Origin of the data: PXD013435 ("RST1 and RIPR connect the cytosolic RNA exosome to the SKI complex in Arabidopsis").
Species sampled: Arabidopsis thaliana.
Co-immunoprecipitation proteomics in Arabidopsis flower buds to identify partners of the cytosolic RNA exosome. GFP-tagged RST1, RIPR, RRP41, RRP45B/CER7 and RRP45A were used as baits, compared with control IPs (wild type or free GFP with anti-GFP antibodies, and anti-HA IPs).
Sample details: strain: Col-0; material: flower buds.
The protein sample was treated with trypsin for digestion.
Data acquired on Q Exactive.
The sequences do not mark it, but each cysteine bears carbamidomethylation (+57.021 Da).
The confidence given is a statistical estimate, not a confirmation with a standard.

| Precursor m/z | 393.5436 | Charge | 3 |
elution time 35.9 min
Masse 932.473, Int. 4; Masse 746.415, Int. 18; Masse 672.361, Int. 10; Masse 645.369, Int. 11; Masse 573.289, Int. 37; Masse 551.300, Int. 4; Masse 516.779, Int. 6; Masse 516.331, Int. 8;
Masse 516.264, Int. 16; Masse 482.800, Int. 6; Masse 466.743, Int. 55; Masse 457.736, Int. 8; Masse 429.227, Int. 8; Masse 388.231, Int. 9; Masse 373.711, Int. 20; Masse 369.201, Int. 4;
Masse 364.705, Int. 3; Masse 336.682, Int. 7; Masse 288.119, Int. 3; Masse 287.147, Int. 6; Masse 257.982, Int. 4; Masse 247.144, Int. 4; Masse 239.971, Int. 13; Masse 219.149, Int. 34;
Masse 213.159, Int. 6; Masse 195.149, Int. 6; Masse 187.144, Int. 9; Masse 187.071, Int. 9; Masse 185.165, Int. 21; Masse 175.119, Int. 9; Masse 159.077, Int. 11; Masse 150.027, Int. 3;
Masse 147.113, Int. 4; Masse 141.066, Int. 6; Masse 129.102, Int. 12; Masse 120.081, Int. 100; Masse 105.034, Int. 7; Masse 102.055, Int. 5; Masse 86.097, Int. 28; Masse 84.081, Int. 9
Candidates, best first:
  FVGETEKNVR (confidence 99%)
Modified residues: none; Elemental formula: C51H83N15O17; Monoisotopic mass: 1177.6091 Da; Precursor mass error: -0.1 ppm; Explained intensity: 59%; Cleavages seen: 5 of 9; Neutral mass: 1177.609 Da
Fragment assignments:
imm. F	120.081
y8^2+	466.743
a2	219.149
y6^2+	373.711
y6	746.415
int GE-CO	159.077
y5	645.369
y1	175.119
int GE	187.071
imm. K-NH3	84.081
y3	388.231
y8-H2O^2+	457.736
y7-H2O^2+	429.227
imm. E	102.055
b2	247.144
y8	932.473
int GET	288.119
y6-H2O^2+	364.705